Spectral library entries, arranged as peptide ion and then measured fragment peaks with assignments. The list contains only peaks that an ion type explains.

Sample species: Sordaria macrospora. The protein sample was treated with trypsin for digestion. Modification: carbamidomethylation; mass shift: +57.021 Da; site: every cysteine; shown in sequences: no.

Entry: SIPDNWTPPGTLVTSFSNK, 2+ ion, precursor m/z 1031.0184
173.129 [0.03] "a(2)";
213.087 [0.03] "internal PD";
301.129 [0.01] "internal NW";
327.130 [0.13] "internal PDN";
348.188 [0.02] "y(3)";
510.223 [0.01] "b(5)-17";
513.209 [0.06] "internal PDNW";
565.335 [0.02] "internal PPGTLV";
614.256 [0.08] "internal PDNWT";
624.335 [0.06] "y(12)^2+";
683.339 [0.06] "y(6)";
695.313 [0.02] "b(6)-18";
782.402 [0.03] "y(7)";
796.362 [0.02] "b(7)-18";
797.343 [0.02] "b(7)-17";
895.488 [0.02] "y(8)";
921.952 [0.02] "y(17)-18^2+";
930.960 [0.02] "y(17)^2+";
1053.557 [0.05] "y(10)";
1150.609 [0.10] "y(11)";
1229.657 [0.07] "y(12)-18";
1230.640 [0.04] "y(12)-17";
1247.661 [1.00] "y(12)";
1330.696 [0.01] "y(13)-18";
1348.709 [0.19] "y(13)";
1534.786 [0.03] "y(14)"
Reliability: confident, 99%

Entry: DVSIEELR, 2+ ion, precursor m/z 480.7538
72.081 [0.08] "Imm-V";
86.097 [0.23] "Imm-L/I";
88.040 [0.02] "a(1)";
158.093 [0.01] "y(1)-17";
173.128 [0.16] "internal SI-28";
175.119 [0.06] "y(1)";
187.108 [1.00] "a(2)";
201.123 [0.04] "internal SI";
215.103 [0.21] "b(2)";
271.177 [0.02] "y(2)-17";
284.124 [0.07] "b(3)-18";
288.202 [0.12] "y(2)";
302.134 [0.04] "b(3)";
417.245 [0.06] "y(3)";
459.209 [0.02] "internal SIEE";
528.279 [0.02] "y(4)-18";
546.289 [0.30] "y(4)";
659.373 [0.12] "y(5)";
728.392 [0.01] "y(6)-18";
746.404 [0.65] "y(6)"
Reliability: confident, 99%

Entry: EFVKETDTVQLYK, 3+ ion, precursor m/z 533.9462
129.102 [1.00] "y(1)-18";
130.086 [0.25] "y(1)-17";
136.075 [0.36] "Imm-Y";
147.112 [0.53] "y(1)";
173.128 [0.16] "internal TV-28";
201.123 [0.06] "internal TV";
214.154 [0.11] "internal QL-28";
217.081 [0.05] "internal TD";
228.133 [0.14] "internal VQ";
228.170 [0.13] "internal VK";
240.134 [0.09] "internal KE-18";
242.148 [0.11] "internal QL";
249.123 [0.26] "a(2)";
258.144 [0.04] "internal KE";
259.108 [0.10] "b(2)-18";
277.117 [0.07] "b(2)";
292.165 [0.09] "y(2)-18";
310.175 [0.70] "y(2)";
329.181 [0.11] "internal TVQ";
341.179 [0.06] "internal KET-18";
341.219 [0.07] "internal VQL";
358.175 [0.09] "b(3)-18";
359.191 [0.06] "internal KET";
405.211 [0.17] "internal QLY";
423.258 [0.47] "y(3)";
474.218 [0.25] "internal KETD";
486.267 [0.03] "b(4)-18";
551.317 [0.82] "y(4)";
612.827 [0.06] "y(10)^2+";
615.311 [0.24] "b(5)-18";
650.386 [0.46] "y(5)";
716.358 [0.21] "b(6)-18";
751.435 [0.32] "y(6)";
831.386 [0.50] "b(7)-18";
866.462 [0.12] "y(7)";
932.430 [0.22] "b(8)-18";
967.496 [0.12] "y(8)";
1078.530 [0.08] "y(9)-18";
1096.556 [0.18] "y(9)"
Reliability: confident, 99%

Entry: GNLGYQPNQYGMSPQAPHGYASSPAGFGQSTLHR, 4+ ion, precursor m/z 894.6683
285.155 [0.10] "b(3)";
292.130 [0.15] "internal YQ";
297.155 [0.14] "internal PQA";
312.176 [0.15] "y(2)";
325.151 [0.26] "b(4)-17";
340.162 [0.39] "internal QPN";
342.175 [0.13] "b(4)";
399.713 [0.06] "y(7)^2+";
477.246 [0.06] "a(5)";
488.213 [0.27] "b(5)-17";
503.223 [0.11] "internal YQPN";
505.237 [0.18] "b(5)";
526.313 [0.09] "y(4)";
605.300 [0.07] "a(6)";
613.340 [0.27] "y(5)";
615.283 [0.08] "b(6)-18";
616.271 [0.36] "b(6)-17";
633.298 [0.22] "b(6)";
741.402 [0.08] "y(6)";
798.423 [0.56] "y(7)";
945.477 [0.15] "y(8)";
1002.502 [0.39] "y(9)";
1073.538 [0.11] "y(10)";
1074.521 [0.12] "y(21)-18^2+";
1083.512 [0.38] "y(21)^2+";
1170.597 [0.69] "y(11)";
1344.631 [0.15] "y(13)";
1635.787 [0.17] "y(16)";
1869.880 [0.77] "y(18)";
2253.047 [0.53] "y(22)";
2384.088 [0.33] "y(23)";
2441.126 [1.00] "y(24)";
2604.159 [0.66] "y(25)";
2943.329 [0.71] "y(28)"
Reliability: confident, 98%